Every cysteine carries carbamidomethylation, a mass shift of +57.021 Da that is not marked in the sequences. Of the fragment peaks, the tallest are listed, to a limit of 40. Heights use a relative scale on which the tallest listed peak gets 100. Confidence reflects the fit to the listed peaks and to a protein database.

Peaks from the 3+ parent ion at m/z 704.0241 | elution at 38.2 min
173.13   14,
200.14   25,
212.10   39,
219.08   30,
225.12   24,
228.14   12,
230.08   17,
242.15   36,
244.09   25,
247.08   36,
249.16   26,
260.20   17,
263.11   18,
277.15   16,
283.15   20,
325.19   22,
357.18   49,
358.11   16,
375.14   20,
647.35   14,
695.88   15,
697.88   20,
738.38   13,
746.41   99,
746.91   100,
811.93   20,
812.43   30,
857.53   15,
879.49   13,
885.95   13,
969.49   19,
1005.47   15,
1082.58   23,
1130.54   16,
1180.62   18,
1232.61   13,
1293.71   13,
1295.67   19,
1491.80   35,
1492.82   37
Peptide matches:
1) LQDMMPTSSFDKIENILK, probability 0.90
PTMs: none | Formula: C92H152N22O30S2 | Precursor mass error: +0.9 ppm | Bonds covered: 8 of 17 | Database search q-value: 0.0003 | Residues whose order the peaks leave open: L1-Q2, S8-D11, K12-I16, L17-K18
Peak identities: b2-17 = 225.12, b2 = 242.15, y2 = 260.20, b3 = 357.18, y11^2 = 647.35, y12^2 = 697.88, y13^2 = 746.41, y13^2 iso1 = 746.91, y14^2 = 811.93, y14^2 iso1 = 812.43, y7 = 857.53, y11 = 1293.71, y13 = 1491.80

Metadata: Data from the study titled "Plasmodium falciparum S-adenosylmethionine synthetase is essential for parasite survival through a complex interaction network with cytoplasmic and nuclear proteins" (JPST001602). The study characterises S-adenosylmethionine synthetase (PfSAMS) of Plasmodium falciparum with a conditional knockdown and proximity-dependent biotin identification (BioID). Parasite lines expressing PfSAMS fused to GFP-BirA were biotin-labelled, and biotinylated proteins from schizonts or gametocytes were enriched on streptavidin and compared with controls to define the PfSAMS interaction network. The sample: organism: Plasmodium falciparum; strain: NF54; extract: streptavidin pull-down of biotinylated proteins; method: nanoLC-MS/MS Orbitrap Exploris 480 DDA positive mode. Proteins were digested with trypsin. The peptide ions were fragmented by HCD.